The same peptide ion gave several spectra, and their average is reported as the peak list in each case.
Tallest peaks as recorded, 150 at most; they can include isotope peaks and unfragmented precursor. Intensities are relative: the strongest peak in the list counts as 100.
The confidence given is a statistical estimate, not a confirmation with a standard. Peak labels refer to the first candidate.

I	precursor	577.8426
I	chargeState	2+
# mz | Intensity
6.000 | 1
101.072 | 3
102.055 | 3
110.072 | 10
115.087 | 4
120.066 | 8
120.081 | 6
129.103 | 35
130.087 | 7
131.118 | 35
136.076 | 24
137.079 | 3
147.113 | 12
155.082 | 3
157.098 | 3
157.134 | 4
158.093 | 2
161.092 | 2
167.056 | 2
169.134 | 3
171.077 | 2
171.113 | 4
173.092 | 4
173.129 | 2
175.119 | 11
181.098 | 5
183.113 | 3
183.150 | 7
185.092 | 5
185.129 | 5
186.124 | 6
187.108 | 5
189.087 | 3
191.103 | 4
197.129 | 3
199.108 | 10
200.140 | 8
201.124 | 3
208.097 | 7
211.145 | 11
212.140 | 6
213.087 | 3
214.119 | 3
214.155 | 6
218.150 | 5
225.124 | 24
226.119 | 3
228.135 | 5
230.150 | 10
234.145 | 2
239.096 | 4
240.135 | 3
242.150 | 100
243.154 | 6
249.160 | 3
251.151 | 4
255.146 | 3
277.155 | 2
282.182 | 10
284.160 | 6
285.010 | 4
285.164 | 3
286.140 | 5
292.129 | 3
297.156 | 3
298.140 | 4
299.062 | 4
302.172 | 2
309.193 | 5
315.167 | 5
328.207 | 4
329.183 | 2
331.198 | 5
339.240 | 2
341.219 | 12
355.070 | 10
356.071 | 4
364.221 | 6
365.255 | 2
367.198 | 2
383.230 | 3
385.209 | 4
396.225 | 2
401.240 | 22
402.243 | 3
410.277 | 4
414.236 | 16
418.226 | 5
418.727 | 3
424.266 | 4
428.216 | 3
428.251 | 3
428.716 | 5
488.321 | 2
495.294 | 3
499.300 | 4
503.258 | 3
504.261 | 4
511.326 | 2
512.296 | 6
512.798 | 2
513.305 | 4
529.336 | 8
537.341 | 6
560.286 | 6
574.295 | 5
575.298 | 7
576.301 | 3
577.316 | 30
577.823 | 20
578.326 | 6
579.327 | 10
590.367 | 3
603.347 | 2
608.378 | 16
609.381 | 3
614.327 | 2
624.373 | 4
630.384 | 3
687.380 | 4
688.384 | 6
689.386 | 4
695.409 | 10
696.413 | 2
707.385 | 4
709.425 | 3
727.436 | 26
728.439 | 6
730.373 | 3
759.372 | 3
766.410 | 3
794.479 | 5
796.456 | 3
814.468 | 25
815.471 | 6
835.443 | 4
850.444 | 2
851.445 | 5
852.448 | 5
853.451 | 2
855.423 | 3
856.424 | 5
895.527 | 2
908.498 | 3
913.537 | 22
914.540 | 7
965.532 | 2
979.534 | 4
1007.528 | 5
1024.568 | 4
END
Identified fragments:
ion	m/z
imm. Q	101.07
y1-18	102.06
y1	120.07
y2-18	173.09
y2	191.10
a2	214.16
b2-17	225.12
b2	242.15
b2 isotope	243.15
internal PLA	282.18
internal VSP	284.16
internal VSP isotope	285.16
internal SPT	286.14
internal QVS-18	297.16
internal QVS	315.17
internal KPL	339.24
b3	341.22
y7^2	364.22
y4-18	383.23
internal VSPT	385.21
y4	401.24
y4 isotope	402.24
internal KPLA	410.28
internal SPTK	414.24
b4	428.25
y5-18	511.33
y5	529.34
internal PTKPL	537.34
internal PTKPLA	608.38
internal PTKPLA isotope	609.38
y6	630.38
y7-18	709.43
y7	727.44
y7 isotope	728.44
y8-18	796.46
y8	814.47
y8 isotope	815.47
y9-18	895.53
y9	913.54
y9 isotope	914.54
y10-17	1024.57
Sequence: IQVSPTKPLAT (firm)
Modified residues: none
Calculated monoisotopic mass: 1153.6707 Da
Protein: NADP-dependent malic enzyme (maeB, P76558)
Taxon: Escherichia coli

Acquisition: Species sampled: Escherichia coli. Fragment ions were generated by HCD.